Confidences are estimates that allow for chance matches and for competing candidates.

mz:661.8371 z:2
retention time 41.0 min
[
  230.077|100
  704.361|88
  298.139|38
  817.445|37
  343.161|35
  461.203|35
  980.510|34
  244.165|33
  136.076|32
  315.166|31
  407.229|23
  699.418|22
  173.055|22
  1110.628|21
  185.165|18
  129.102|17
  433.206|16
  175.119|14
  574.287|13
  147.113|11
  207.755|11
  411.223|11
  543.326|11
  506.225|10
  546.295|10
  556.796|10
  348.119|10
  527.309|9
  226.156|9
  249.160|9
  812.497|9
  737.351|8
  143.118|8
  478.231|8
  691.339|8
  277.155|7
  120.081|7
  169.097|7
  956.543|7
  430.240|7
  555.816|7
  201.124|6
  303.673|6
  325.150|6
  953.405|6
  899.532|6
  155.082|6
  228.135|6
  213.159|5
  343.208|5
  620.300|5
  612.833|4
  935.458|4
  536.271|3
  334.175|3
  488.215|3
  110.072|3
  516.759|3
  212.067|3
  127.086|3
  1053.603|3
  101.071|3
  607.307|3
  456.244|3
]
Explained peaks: y1 +K 147.113, y2 +P 244.165, y3 +Y 407.229, y4 +E 536.271, y5 +A 607.307, y6 +P 704.361, y7 +L 817.445, y8 +Y 980.510, b2 +DG 173.055, b3 +G 230.077, b4 +L 343.161, b5 +Y 506.225, y1-H2O 129.102, y2-H2O 226.156, b3-H2O 212.067, b4-H2O 325.150, b5-H2O 488.215, a4 315.166, a5 478.231, internal PA 169.097, internal GGL 228.135, internal LY-CO 249.160, internal LY 277.155, internal PAE 298.139, internal GLY 334.175, internal LPAE 411.223, internal PAEY 461.203, Imm-Y 136.076
Best hit: DGGLYLPAEYPK (0.99)
Modifications: none; Theoretical neutral mass: 1321.6554 Da; Error: +3.2 ppm; Explained intensity: 68%; Order taken from the database: D1-G2

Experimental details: Species sampled: Burkholderia sp. H5.7(2011). Conditions of this sample: strain: SRS-46; genome: SAMN08567954; material: cells; treatment: uranyl nitrate; dose: 1000 µM uranium; time: 1 day; medium: 4 M medium with 0.04% yeast extract. Peptides were produced with trypsin as the protease. Instrument for these spectra: Q Exactive.